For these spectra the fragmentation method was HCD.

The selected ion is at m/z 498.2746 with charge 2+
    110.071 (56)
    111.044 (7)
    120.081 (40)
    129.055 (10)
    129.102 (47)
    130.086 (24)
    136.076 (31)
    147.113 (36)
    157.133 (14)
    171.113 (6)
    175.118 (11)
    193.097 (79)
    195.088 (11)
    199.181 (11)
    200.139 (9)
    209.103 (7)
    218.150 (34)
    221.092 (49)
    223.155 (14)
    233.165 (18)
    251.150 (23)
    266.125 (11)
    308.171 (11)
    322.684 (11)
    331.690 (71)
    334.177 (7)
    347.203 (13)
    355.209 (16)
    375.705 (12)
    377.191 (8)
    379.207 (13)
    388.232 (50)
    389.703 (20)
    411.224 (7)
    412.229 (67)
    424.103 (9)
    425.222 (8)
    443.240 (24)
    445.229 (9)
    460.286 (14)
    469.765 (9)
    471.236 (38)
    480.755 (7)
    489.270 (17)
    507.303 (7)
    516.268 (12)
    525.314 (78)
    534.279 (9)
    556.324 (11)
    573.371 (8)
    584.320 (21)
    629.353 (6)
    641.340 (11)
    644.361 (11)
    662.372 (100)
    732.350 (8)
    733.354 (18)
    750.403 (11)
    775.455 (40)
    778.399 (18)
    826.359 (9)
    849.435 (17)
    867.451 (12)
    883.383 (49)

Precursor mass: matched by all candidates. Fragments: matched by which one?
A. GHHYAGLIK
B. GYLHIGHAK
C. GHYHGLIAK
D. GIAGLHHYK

B
Matching the b and y ions to the spectrum gives 5 for A, 19 for B, 8 for C and 5 for D.

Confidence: 99%
Peak annotations: 662.372 (y6+), 193.097 (a2+), 525.314 (y5+), 331.690 (y6++), 412.229 (y4+), 110.071 (H immonium), 388.232 (y7++), 221.092 (b2+), 129.102 (y1-H2O+), 775.455 (y7+), 471.236 (b4+), 147.113 (y1+), 218.150 (y2+), 136.076 (Y immonium), 443.240 (a4+), 130.086 (y1-NH3+), 251.150 (int LH), 584.320 (b5+), 389.703 (b7++), 778.399 (b7+), 849.435 (b8+), 489.270 (prec-H2O++), 355.209 (y3+), 223.155 (int LH-CO), 379.207 (int IGHA), 195.088 (int GH), 308.171 (int HIG), 641.340 (b6+), 750.403 (a7+), 266.125 (int GHA), 556.324 (a5+), 200.139 (y2-H2O+), 445.229 (int HIGH), 469.765 (y8++), 425.222 (b8++), 334.177 (b3+), 209.103 (int HA), 171.113 (int IG)